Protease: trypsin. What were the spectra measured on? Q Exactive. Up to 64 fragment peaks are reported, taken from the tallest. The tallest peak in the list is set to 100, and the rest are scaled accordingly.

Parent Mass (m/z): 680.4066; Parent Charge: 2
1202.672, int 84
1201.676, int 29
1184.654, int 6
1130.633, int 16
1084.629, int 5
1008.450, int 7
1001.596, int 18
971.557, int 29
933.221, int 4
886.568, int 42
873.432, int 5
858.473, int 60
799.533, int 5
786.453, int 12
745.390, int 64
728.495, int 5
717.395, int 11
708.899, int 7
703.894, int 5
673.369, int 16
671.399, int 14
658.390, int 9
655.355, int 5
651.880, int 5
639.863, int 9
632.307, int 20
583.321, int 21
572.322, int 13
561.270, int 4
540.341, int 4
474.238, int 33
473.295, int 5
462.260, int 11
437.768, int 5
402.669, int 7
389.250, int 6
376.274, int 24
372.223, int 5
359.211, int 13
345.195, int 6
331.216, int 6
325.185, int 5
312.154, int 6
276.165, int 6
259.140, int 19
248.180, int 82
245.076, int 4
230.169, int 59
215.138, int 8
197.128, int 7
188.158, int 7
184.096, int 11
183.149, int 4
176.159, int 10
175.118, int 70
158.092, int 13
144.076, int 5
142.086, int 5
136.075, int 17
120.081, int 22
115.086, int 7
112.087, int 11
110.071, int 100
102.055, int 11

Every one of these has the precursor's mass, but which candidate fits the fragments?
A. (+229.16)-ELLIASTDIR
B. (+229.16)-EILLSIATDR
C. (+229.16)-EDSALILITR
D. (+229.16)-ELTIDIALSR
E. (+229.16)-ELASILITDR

C, namely (+229.16)-EDSALILITR.

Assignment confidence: 99%
Matched peaks:
imm(E)	102.055
imm(R-NH3)	112.087
y1-NH3	158.092
y1	175.118
tag ion	230.169
y2-NH3	259.140
y2	276.165
a1	331.216
b1	359.211
y3-NH3	372.223
y3	389.250
b2	474.238
b3	561.270
b4	632.307
prec-H2O^2	671.399
a5	717.395
y6	728.495
b5	745.390
y7	799.533
b6	858.473
y8	886.568
b7	971.557
y9	1001.596